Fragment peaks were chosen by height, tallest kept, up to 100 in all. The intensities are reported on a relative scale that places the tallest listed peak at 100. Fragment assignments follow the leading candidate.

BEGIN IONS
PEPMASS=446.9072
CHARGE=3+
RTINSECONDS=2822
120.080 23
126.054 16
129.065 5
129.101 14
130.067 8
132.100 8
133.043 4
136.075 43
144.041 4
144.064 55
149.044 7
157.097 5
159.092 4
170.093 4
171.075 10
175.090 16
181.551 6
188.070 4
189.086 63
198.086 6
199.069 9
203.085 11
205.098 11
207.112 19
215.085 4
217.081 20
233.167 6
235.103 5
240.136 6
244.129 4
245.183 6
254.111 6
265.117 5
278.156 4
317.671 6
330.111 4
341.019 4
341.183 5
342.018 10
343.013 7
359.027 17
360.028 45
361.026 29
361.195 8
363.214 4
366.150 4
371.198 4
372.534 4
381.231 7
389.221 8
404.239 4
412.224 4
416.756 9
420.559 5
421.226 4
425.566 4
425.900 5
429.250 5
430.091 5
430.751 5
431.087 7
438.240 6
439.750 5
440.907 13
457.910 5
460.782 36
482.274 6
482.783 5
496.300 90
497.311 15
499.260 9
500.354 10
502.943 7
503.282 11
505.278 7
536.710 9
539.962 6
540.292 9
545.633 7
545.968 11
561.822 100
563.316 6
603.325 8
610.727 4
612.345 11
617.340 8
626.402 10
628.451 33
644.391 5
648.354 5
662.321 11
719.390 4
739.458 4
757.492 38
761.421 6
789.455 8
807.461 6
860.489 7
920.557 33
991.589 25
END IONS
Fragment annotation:
mz,ion
132.10,y1
136.08,immonium Y
175.09,internal MA-28
189.09,a2
199.07,b2-18
203.09,internal MA
217.08,b2
245.18,y2
330.11,b3-18
366.15,internal MAY
440.91,prec-18^3
460.78,y7^2
496.30,y8^2
500.35,y4
561.82,y9^2
612.35,y10^2
628.45,y5
757.49,y6
920.56,y7
991.59,y8
Peptide matches:
1. DTMAYEKRVLI | confident
Modifications: none; Mass error: -1.2 ppm; Intensity explained: 46%; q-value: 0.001; Protein match: Secretoglobin family 1D member 1 (SCGB1D1, O95968); Position in protein: 67-77; Taxon: Homo sapiens; Neutral mass: 1337.700 Da

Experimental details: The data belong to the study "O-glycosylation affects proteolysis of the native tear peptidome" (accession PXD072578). Sample origin: Homo sapiens. Sample conditions: material: tear fluid; extract: endogenous peptides (10 kDa filtrate). Undigested sample; no protease applied. Recorded with HCD fragmentation (instrument: Orbitrap Eclipse).